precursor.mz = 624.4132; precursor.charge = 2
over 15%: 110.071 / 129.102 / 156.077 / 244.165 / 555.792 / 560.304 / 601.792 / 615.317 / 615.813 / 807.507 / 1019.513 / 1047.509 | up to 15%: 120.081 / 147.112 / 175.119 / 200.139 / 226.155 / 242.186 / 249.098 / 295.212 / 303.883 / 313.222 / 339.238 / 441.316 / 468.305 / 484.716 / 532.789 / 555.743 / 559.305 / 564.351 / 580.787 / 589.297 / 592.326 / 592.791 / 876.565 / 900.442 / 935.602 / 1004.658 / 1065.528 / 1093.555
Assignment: AKLKPGAPLKPK, 0.99
Precursor mass error: -0.5 ppm
Source protein: Filamin-B (FLNB, O75369)
Species: Homo sapiens
Stretches of unproven order: A1-K2, P5-L9
Explained peaks: 147.112 [y_1], 244.165 [y_2], 807.507 [y_8], 935.602 [y_9], 468.305 [y_9++], 200.139 [b_2], 313.222 [b_3], 441.316 [b_4], 876.565 [b_9], 1004.658 [b_10], 129.102 [y_1-H2O], 226.155 [y_2-H2O], 295.212 [b_3-H2O]

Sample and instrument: This one is from Homo sapiens. Sample conditions: material: right atrium biopsy; clinical group: mitral valve regurgitation; fraction: 4. The digestion used trypsin. Fragmentation was carried out by HCD, with Q Exactive as the instrument.